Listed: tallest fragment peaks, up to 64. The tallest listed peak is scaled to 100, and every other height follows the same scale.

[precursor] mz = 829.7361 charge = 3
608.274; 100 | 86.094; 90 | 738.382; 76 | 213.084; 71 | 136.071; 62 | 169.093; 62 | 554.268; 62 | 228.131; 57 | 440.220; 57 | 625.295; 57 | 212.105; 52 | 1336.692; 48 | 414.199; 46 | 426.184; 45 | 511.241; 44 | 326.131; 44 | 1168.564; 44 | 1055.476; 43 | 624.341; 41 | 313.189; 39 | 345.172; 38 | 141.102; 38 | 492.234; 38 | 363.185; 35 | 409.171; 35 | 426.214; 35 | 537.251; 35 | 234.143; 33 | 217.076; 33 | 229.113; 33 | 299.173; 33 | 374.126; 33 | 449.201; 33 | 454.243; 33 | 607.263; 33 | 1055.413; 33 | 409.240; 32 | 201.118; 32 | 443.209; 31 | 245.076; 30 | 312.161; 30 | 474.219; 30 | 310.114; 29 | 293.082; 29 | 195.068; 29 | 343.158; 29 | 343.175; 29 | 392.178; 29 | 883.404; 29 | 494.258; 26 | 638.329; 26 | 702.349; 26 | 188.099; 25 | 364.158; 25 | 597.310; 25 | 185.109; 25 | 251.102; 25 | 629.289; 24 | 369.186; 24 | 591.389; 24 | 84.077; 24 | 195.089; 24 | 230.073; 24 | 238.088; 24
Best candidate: NPDVQALLNDAPALGDYLDEESK 90%
Mods: none | Calculated monoisotopic mass: 2486.1813 Da | Explained intensity: 33% | Bonds covered: 8 of 22 | Observed mass: 2486.186 Da | Residues whose order the peaks leave open: N1-P2, D3-A6, L8-D16, Y17-L18, S22-K23
Fragment assignments:
86.094,immonium L/I
212.105,b2
234.143,y2
299.173,int VQA
313.189,int QAL
345.172,y3-H2O
363.185,y3
409.171,b4-NH3
414.199,int DVQA
474.219,y4-H2O
492.234,y4
607.263,y5
608.274,b6-NH3
624.341,int PDVQAL
625.295,b6
738.382,b7
883.404,y7

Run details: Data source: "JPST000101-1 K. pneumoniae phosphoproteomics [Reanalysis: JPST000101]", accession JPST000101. Species sampled: Klebsiella pneumoniae. Sample details: extract: phosphopeptide enrichment. Digestion of the proteins employed trypsin. Data acquired on TripleTOF 5600.